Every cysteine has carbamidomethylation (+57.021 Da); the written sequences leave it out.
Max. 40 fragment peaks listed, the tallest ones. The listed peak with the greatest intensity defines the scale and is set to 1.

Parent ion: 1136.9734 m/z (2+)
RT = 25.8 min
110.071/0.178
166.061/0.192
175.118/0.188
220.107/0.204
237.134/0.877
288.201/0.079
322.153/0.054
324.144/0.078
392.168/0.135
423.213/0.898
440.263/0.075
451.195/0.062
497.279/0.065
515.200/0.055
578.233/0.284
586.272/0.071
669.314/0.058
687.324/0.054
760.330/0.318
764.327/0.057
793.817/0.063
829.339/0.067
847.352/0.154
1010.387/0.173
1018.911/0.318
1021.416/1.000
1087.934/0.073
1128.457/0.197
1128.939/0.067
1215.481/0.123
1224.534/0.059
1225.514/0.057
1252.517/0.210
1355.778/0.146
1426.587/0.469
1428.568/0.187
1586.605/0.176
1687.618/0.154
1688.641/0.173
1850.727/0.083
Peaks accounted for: 175.118 y1, 392.168 y3, 578.233 y5, 764.327 y7, 1021.416 y9, 1215.481 y11, 1426.587 y13, 1586.605 y14, 793.817 y14++, 1850.727 y16, 1018.911 y17++, 237.134 b2, 423.213 b3, 586.272 b4, 687.324 b5, 847.352 b6, 1252.517 b10, 1010.387 y17-NH3++, 669.314 b5-H2O, 829.339 b6-H2O, 1224.534 a10, 1128.457 precursor-NH3++, 324.144 int(HW), 451.195 int(WYT), 110.071 imm. H
First choice: VHWYTCPNGHPCSVGECGR (near certain, 99%)
PTMs: only the fixed ones
Molecular formula: C95H137N31O29S3
Monoisotopic mass: 2271.9361 Da
Error: -1.7 ppm
Bonds covered: 11 of 18
Source protein: E3 ubiquitin-protein ligase RNF213 (RNF213, Q63HN8)
Position in protein: 4500-4518
Protein's organism: Homo sapiens
Stretches of unproven order: V1-H2, P7-N8, G9-H10, P11-C12, S13-V14, G15-E16, C17-G18

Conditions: The analysed material came from Homo sapiens. Experimental condition: run type: fraction series; strain: MHCC97H; material: cells; health: hepatocellular carcinoma; method: Q Exactive, data-dependent LC-MS/MS. Peptide fragmentation: HCD.